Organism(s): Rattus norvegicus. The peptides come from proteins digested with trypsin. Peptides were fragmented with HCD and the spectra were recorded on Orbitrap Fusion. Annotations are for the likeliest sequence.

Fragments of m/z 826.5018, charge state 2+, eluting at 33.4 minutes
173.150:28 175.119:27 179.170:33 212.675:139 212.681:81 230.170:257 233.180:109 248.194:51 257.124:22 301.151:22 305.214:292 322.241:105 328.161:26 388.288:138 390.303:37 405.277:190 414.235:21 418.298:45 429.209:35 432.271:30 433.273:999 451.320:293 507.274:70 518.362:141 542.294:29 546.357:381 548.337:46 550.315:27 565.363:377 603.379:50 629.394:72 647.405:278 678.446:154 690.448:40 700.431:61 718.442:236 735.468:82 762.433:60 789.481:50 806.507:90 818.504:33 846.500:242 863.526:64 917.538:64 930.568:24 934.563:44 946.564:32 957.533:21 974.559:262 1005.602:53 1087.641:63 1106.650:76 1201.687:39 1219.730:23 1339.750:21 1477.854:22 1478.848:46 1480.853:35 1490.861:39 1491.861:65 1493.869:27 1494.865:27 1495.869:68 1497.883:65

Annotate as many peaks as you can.
y1 451.320
y2 565.363
y3 678.446
y4 806.507
y5 934.563
y6 1005.602
y7 1106.650
y8 1219.730
b1 433.273
b2 546.357
b3 647.405
b4 718.442
b5 846.500
b6 974.559
b7 1087.641
b8 1201.687
y2-NH3 548.337
y4-NH3 789.481
y5-NH3 917.538
b3-H2O 629.394
b4-H2O 700.431
b6-NH3 957.533
a1 405.277
a2 518.362
a4 690.448
a5 818.504
a6 946.564
int(QQ) 257.124
int(TAQ) 301.151
int(AQQ) 328.161
int(ITAQ) 414.235
int(TAQQ) 429.209
whole tag 305.214

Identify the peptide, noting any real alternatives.
(+304.21)-QITAQQINK(+304.21)
Chance of being right: 0.99

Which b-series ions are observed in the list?
b1, b2, b3, b4, b5, b6, b7 and b8.

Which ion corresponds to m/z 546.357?
Ion b2 is the peak at m/z 546.357: the first 2 residues (QI), charge 1+.

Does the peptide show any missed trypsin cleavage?
No site was missed.

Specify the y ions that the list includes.
y1, y2, y3, y4, y5, y6, y7 and y8.